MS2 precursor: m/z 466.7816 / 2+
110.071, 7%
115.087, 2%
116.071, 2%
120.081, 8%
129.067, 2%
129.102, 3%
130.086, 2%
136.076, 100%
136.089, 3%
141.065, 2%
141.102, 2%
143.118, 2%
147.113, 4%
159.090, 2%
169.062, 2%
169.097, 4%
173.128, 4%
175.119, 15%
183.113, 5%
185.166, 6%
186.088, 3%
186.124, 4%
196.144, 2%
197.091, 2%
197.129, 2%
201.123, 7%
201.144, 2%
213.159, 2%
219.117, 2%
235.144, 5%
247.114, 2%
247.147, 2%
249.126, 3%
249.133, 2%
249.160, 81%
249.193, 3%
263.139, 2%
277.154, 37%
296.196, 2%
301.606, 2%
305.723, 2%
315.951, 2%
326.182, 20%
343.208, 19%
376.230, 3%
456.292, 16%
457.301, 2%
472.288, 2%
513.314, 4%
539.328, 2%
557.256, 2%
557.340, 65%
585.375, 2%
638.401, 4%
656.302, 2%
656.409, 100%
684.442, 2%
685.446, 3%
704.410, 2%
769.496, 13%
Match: YLVTLPAR
Reliability: 0.99
Modified residues: none
Chemical formula: C44H73N11O11
Precursor error: -0.5 ppm
Stretches of unproven order: P6-A7
Explained peaks:
- 175.119: y1+
- 343.208: y3+
- 456.292: y4+
- 557.340: y5+
- 656.409: y6+
- 769.496: y7+
- 277.154: b2+
- 326.182: y3-NH3+
- 539.328: y5-H2O+
- 638.401: y6-H2O+
- 249.160: a2+
- 141.102: int(PA-CO)
- 169.097: int(PA)
- 173.128: int(VT-CO)
- 183.113: int(VT-H2O)
- 185.166: int(LV-CO)
- 201.123: int(VT)
- 213.159: int(LV)
- 136.076: Imm-Y

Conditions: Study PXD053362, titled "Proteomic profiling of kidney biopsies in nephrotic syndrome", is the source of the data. Species of origin: Homo sapiens. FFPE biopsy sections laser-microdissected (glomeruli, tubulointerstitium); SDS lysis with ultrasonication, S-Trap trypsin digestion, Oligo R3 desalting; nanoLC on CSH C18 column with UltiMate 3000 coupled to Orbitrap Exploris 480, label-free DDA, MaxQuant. Sample details: material: laser-microdissected kidney biopsy tissue (FFPE); clinical group: idiopathic nephrotic syndrome. Proteins were proteolysed with trypsin. Tandem mass spectra were obtained on Orbitrap Exploris 480 by means of HCD fragmentation.